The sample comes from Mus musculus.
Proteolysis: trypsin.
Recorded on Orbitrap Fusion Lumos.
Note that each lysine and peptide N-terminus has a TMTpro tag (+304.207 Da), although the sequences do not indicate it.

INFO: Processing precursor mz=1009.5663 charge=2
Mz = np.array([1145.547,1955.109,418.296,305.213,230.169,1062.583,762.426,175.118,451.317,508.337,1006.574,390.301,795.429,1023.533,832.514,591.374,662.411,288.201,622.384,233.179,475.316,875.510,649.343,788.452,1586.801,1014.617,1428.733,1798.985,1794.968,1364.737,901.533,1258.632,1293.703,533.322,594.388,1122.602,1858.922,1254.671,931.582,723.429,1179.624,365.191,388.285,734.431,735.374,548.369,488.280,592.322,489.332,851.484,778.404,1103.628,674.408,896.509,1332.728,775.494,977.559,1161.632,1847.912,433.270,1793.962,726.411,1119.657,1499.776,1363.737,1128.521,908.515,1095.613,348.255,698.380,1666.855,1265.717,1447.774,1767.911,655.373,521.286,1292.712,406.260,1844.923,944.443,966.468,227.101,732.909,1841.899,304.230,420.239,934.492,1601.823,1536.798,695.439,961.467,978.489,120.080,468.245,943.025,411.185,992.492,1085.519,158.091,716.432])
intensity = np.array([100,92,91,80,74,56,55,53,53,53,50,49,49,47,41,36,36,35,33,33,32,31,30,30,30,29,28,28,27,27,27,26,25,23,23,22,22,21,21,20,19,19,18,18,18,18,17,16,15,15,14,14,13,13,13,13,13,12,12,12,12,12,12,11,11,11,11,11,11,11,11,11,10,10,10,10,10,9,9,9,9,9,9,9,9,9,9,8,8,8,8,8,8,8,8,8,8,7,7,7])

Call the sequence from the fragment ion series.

With a charge of 2+, the precursor at m/z 1009.5663 amounts to 2017.118 Da as a neutral molecule.

Reading the y ions from the C-terminus, with water plus a proton (19.018) as the start:
y1 451.317: +432.299 = K(+304.21)
y2 508.337: +57.020 = G
y3 655.373: +147.036 = M(+15.99)
y4 726.411: +71.038 = A
y6 896.509: +170.098 = a mass that would fit A + V, or G + L/I
Delta mass, final y ion to intact peptide (MH+): 1121.62 = a stretch that the mass alone does not identify

The b series goes from the N-terminus, and its starting value is a proton (1.007):
b1 418.296: +417.289 = L/I with the terminal +304.21
b2 475.316: +57.020 = G
b3 622.384: +147.068 = F
b4 723.429: +101.045 = T
b5 851.484: +128.055 = Q
b6 908.515: +57.031 = G
b7 1023.533: +115.018 = D
b8 1122.602: +99.069 = V
b9 1179.624: +57.022 = G
b10 1292.712: +113.088 = L/I
b11 1363.737: +71.025 = A
Taking water and the last b ion from MH+ leaves 636.38 = a stretch that the mass alone does not identify

The peptide comes out as LGFTQGDVGLAM[Oxidation]GK, calculated mass 2017.116 Da. The steps do not tell L from I, so the letters chosen there are not shown by the ladders.

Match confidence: 0.99
Assignments: y1 at 451.32, y2 at 508.34, y3 at 655.37, y4 at 726.41, y6 at 896.51, b1 at 418.30, b2 at 475.32, b3 at 622.38, b4 at 723.43, b5 at 851.48, b6 at 908.52, b7 at 1023.53, b8 at 1122.60, b9 at 1179.62, b10 at 1292.71, b11 at 1363.74, y3-CH4SO at 591.37, y4-CH4SO at 662.41, y5-CH4SO at 775.49, y6-CH4SO at 832.51, y7-CH4SO at 931.58, y9-CH4SO at 1103.63, y11-CH4SO at 1332.73, a1 at 390.30, a3 at 594.39, a4 at 695.44, precursor-CH4SO++ at 977.56, imm(F) at 120.08, tag ion at 305.21